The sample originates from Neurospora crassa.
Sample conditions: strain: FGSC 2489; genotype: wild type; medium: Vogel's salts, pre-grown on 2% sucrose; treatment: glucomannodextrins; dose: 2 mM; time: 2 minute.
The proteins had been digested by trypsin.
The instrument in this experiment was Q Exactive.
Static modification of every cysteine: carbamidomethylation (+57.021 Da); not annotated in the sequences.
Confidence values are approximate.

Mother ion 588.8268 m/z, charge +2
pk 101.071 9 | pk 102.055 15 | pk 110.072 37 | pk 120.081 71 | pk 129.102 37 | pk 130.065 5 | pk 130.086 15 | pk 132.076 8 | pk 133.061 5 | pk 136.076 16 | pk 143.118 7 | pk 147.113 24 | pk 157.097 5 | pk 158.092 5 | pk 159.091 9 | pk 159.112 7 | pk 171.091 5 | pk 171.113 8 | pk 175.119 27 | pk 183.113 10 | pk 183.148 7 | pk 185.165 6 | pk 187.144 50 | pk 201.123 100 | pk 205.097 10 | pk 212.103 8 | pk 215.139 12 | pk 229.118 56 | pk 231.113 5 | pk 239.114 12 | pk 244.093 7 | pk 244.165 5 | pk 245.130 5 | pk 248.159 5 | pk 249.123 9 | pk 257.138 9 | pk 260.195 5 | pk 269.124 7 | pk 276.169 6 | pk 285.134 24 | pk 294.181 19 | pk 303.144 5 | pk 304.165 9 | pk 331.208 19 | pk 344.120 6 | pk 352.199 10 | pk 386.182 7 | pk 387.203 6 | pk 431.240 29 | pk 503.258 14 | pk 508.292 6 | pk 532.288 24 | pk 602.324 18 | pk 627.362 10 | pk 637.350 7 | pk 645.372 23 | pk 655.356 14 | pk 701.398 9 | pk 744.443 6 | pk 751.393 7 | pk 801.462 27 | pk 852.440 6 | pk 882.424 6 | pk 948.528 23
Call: VEFGVLTHFK
P(correct): 99%
Modifications: none | Chemical formula: C57H85N13O14 | Monoisotopic mass: 1175.6339 Da | Error: +4.4 ppm | Explained intensity: 65% | Bonds covered: 7 of 9 | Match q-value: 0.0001 | Order not fixed by the main ion series: V1-E2, V5-L6
Ion assignments:
  102.055 immonium E
  110.072 immonium H
  120.081 immonium F
  129.102 y1-H2O
  130.086 y1-NH3
  147.113 y1
  157.097 internal GV
  187.144 internal LT-CO
  201.123 a2
  205.097 internal FG
  215.139 internal LT
  229.118 b2
  239.114 internal TH
  257.138 internal HF-CO
  276.169 y2-H2O
  285.134 internal HF
  294.181 y2
  304.165 internal FGV
  352.199 internal LTH
  386.182 internal THF
  431.240 y3
  532.288 y4
  744.443 y6
  801.462 y7
  948.528 y8